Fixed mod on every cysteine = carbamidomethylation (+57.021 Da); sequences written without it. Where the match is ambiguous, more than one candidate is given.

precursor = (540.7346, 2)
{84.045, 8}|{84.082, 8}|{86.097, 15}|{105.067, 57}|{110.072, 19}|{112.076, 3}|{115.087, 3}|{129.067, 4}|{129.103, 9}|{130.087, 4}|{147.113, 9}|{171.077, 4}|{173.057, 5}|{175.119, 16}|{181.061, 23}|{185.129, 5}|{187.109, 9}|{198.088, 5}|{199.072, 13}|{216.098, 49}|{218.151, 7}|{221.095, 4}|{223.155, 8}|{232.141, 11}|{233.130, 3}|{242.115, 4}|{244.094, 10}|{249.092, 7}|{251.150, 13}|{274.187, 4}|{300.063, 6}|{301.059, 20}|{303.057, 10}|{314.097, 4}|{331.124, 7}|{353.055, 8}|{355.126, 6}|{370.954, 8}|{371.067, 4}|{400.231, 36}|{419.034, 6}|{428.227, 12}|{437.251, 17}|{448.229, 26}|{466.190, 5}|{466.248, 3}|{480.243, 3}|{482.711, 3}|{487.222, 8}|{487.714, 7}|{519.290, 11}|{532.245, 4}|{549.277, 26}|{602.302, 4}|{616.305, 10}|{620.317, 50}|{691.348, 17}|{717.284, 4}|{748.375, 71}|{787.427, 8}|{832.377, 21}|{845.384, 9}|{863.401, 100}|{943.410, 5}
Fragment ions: 175.12 (y1), 232.14 (y2), 400.23 (y4), 616.31 (y6), 832.38 (y8), 249.09 (b2), 221.10 (a2), 84.05 (E-H2O immonium)
Candidate: M(ox)TSETDPAGR
Posterior probability: 0.90
Formula: C41H69N13O19S; Calculated mass: 1079.4553 Da; Cleavages seen: 5 of 9; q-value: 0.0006; Order not fixed by the main ion series: M1-T2, S3-E4, T5-D6, P7-A8

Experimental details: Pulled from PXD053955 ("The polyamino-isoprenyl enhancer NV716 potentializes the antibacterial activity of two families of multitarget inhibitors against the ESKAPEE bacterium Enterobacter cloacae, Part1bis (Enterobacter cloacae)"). Sample species: Enterobacter cloacae. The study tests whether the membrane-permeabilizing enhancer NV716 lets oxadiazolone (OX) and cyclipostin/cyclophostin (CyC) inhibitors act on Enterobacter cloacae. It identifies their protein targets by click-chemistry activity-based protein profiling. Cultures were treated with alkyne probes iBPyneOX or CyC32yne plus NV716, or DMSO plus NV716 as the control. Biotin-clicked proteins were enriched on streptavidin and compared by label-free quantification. Experimental condition: strain: ATCC 23355; material: cell lysate; extract: streptavidin enrichment of click-labelled proteins. Protein cleavage by trypsin. MS used: Q Exactive Plus. Processing: isotope clusters collapsed and converted to charge 1; other peaks left as measured.